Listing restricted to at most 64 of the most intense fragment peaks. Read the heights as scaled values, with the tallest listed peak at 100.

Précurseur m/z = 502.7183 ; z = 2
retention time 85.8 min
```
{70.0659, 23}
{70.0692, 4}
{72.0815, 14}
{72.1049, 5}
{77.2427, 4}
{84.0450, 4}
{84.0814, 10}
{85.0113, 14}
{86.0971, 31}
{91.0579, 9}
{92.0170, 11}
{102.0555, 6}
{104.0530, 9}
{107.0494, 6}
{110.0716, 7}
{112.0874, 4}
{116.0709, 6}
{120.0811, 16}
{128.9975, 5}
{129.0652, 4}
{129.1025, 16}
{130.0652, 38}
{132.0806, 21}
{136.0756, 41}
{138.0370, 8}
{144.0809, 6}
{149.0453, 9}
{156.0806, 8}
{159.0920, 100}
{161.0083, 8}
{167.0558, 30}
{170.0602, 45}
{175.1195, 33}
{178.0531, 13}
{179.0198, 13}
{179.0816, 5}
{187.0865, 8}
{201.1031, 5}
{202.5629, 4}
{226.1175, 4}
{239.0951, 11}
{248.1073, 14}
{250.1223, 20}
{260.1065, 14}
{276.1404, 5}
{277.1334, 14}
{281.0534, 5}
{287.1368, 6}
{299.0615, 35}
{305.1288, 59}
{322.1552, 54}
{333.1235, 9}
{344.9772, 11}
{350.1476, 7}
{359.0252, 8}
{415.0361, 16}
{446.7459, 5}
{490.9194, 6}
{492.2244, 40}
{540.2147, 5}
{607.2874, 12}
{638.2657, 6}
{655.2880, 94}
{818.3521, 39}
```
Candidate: WYYGMER
Confidence: 99%
Formula: C47H61N11O12S
Error: -0.1 ppm
Bond coverage: 4 of 6
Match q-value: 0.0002
Protein match: Uncharacterized protein (LtaPh_3301000, A0A640KPW1)
Protein's organism: Leishmania tarentolae
Order not fixed by the main ion series: G4-E6
Peak annotations:
84.0450 immonium E-H2O
102.0555 immonium E
104.0530 immonium M
112.0874 immonium R-NH3
136.0756 immonium Y
159.0920 immonium W
175.1195 y1
287.1368 y2-NH3
322.1552 a2
350.1476 b2
492.2244 y4
638.2657 y5-NH3
655.2880 y5
818.3521 y6

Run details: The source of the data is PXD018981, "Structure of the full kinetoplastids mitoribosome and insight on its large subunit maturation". The study covers Leishmania tarentolae and Trypanosoma cruzi cruzi. Protease: trypsin. Which instrument? Q Exactive.